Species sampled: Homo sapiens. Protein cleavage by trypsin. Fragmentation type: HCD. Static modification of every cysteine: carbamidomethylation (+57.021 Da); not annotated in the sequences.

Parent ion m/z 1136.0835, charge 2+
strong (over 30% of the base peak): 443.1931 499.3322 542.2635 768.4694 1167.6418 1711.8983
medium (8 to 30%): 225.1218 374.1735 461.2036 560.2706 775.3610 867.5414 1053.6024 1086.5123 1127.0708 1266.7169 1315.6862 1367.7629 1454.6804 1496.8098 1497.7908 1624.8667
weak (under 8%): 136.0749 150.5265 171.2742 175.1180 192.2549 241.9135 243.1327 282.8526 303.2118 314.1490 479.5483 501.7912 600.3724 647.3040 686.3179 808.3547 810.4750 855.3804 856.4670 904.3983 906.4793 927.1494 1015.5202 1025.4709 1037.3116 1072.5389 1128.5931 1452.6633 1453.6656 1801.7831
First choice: [Acetyl]-SLMSVSGAETVNGEVPATPVKR - very strong, 99%
Modified residues: acetylation on the N-terminus
Calculated monoisotopic mass: 2270.1576 Da
Matched intensity: 78%
Cleavages seen: 16 of 21
Protein: RELT-like protein 1 (RELL1, Q8IUW5)
Taxon: Homo sapiens
Precursor neutral mass: 2270.152 Da
Order taken from the database: S1-L2, G7-A8, G13-E14, P16-A17, P19-V20
Peaks accounted for:
| m/z | ion |
|---|---|
| 175.12 | y1 |
| 225.12 | b2-H2O |
| 243.13 | b2 |
| 303.21 | y2 |
| 374.17 | b3 |
| 443.19 | b4-H2O |
| 461.20 | b4 |
| 499.33 | y4 |
| 542.26 | b5-H2O |
| 560.27 | b5 |
| 600.37 | y5 |
| 647.30 | b6 |
| 686.32 | b7-H2O |
| 768.47 | y7 |
| 775.36 | b8 |
| 867.54 | y8 |
| 904.40 | b9 |
| 1053.60 | y10 |
| 1086.51 | b11-H2O |
| 1127.07 | precursor-H2O(2+) |
| 1167.64 | y11 |
| 1266.72 | y12 |
| 1367.76 | y13 |
| 1496.81 | y14 |
| 1624.87 | y16 |
| 1711.90 | y17 |